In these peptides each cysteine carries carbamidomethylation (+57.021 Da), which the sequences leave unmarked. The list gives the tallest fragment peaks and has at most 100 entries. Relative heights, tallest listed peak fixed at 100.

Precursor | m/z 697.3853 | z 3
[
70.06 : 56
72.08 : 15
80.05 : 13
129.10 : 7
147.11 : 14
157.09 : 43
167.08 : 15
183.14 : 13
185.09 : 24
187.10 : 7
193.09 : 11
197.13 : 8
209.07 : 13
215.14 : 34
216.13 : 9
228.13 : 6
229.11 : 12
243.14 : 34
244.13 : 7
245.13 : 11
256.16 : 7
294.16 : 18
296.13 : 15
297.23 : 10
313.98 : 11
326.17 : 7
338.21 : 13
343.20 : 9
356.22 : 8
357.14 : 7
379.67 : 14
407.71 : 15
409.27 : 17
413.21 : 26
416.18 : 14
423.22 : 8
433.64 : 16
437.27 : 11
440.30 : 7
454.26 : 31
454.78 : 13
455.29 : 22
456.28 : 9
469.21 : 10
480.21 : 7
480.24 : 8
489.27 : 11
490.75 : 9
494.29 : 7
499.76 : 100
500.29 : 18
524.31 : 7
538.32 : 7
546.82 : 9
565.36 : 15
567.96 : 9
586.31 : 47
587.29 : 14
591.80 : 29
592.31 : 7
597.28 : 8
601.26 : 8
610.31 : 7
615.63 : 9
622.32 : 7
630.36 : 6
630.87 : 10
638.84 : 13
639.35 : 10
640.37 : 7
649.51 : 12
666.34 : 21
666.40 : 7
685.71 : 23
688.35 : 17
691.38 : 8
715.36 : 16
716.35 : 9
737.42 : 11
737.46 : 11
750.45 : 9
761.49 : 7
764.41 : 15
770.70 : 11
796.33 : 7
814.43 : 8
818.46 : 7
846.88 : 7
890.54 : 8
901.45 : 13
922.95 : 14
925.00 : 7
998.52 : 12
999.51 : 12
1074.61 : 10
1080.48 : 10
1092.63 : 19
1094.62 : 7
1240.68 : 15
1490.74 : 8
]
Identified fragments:
* 147.11 = y_1 +K
* 489.27 = y_5
* 245.13 = y_5^2
* 586.31 = y_6 +P
* 715.36 = y_7 +E
* 814.43 = y_8 +V
* 407.71 = y_8^2
* 901.45 = y_9 +S
* 998.52 = y_10 +P
* 499.76 = y_10^2
* 591.80 = y_12^2 +PS
* 243.14 = b_2 +EL
* 356.22 = b_3 +L
* 455.29 = b_4 +V
* 454.78 = b_8^2
* 1092.63 = b_10 +PS
* 546.82 = b_10^2
* 129.10 = y_1-H2O
* 490.75 = y_10-H2O^2
* 1490.74 = y_15-NH3
* 338.21 = b_3-H2O
* 437.27 = b_4-H2O
* 565.36 = b_5-H2O
* 761.49 = b_7-H2O
* 890.54 = b_8-H2O
* 1074.61 = b_10-H2O
* 630.36 = b_12-NH3^2
* 215.14 = a_2
* 691.38 = prec-H2O^3
* 185.09 = int. PS
* 197.13 = int. PV
* 326.17 = int. PVE
* 413.21 = int. VEPS
* 423.22 = int. PVEP
* 70.06 = P immonium
* 72.08 = V immonium
Peptide matches:
#1 ELLVKPVEPSPSVEPSPSAK, high, 99%
Mods: none
Chemical formula: C94H156N22O31
Calculated monoisotopic mass: 2089.1307 Da
Explained intensity: 47%
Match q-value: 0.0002
From protein: allene-oxide cyclase (L484_008669, W9SBB1)
Residues: 215-234

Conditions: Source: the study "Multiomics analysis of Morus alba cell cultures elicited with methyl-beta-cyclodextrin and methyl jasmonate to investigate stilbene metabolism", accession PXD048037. Source species: Morus alba. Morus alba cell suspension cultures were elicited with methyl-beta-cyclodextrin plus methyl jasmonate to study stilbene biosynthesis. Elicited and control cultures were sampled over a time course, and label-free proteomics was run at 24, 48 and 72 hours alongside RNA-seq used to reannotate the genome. Recorded for this sample: material: suspension culture cells; extract: total protein, phenol extraction, tryptic digest; time: 72 h. Proteolysis: trypsin. Spectra from 6550 iFunnel Q-TOF LC/MS, fragmentation method CID.